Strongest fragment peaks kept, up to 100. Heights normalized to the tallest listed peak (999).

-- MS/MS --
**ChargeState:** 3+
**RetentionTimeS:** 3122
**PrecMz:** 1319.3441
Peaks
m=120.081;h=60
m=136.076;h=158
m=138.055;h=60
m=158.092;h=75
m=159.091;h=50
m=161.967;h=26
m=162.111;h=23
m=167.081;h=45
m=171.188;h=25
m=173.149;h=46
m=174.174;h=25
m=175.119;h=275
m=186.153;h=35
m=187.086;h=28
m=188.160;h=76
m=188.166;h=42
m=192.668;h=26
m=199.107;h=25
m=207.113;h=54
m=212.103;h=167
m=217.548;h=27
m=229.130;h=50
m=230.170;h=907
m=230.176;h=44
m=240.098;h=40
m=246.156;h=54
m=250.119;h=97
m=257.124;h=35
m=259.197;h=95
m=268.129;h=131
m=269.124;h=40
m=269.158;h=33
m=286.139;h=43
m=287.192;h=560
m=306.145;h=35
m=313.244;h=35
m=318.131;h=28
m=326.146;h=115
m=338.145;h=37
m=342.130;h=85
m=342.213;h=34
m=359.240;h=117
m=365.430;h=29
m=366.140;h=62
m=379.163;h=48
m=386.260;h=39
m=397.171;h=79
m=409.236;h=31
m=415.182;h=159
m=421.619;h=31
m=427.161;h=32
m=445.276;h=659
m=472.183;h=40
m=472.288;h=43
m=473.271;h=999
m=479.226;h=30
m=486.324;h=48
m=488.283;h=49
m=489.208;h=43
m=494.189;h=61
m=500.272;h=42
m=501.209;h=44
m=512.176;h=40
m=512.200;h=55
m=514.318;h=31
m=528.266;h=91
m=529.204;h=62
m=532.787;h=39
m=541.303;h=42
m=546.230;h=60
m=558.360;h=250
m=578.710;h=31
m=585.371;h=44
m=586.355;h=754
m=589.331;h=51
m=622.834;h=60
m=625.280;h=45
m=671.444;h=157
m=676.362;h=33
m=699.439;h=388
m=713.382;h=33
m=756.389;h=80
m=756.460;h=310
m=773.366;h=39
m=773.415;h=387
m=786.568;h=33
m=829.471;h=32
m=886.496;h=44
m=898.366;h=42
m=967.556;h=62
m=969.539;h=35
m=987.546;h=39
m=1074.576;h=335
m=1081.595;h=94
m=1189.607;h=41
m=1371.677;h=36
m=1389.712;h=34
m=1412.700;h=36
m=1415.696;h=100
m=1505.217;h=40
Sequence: [+229.1629]-GWLLGPNNYYSFASQQQK[+229.1629]PEDSTIPSTELAR
Chance of being right: 99%
Mods: a TMT 6/10/11-plex tag on the N-terminus and a TMT 6/10/11-plex tag on K18
Precursor mass error: -1.3 ppm
Explained intensity: 79%
Backbone bonds with an ion: 19 of 30
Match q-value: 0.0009
Source protein: 26S proteasome non-ATPase regulatory subunit 8 (Psmd8, F1LMQ3)
Measured neutral mass: 3955.010 Da
Fragment assignments:
120.081  immonium F
136.076  immonium Y
158.092  y1-NH3
159.091  immonium W
175.119  y1
212.103  internal-PN
229.130  y2-NH3
230.170  whole tag
246.156  y2
257.124  internal-QQ
259.197  a1
268.129  internal-PST-H2O
269.124  internal-GPN
286.139  internal-PST
287.192  b1
306.145  internal-SFA
318.131  internal-STE
326.146  internal-PNN
342.130  internal-PED
342.213  y3-NH3
359.240  y3
415.182  internal-PSTE
445.276  a2
473.271  b2
486.324  internal-QK[+229.1629]
488.283  y4
489.208  internal-PNNY
528.266  internal-PSTEL
558.360  a3
586.355  b3
589.331  y5
671.444  a4
676.362  y6
699.439  b4
756.389  y7-NH3
756.460  b5
773.415  y7
886.496  y8
967.556  b7
969.539  y9-H2O
987.546  y9
1074.576  y10
1081.595  b8
1189.607  y11
1389.712  b10-H2O
1415.696  y13

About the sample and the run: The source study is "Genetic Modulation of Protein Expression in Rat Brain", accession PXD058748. The analysed material came from Rattus norvegicus. Conditions of this sample: material: whole brain. Proteins were digested with trypsin. Fragmentation: HCD; instrument: Orbitrap Fusion.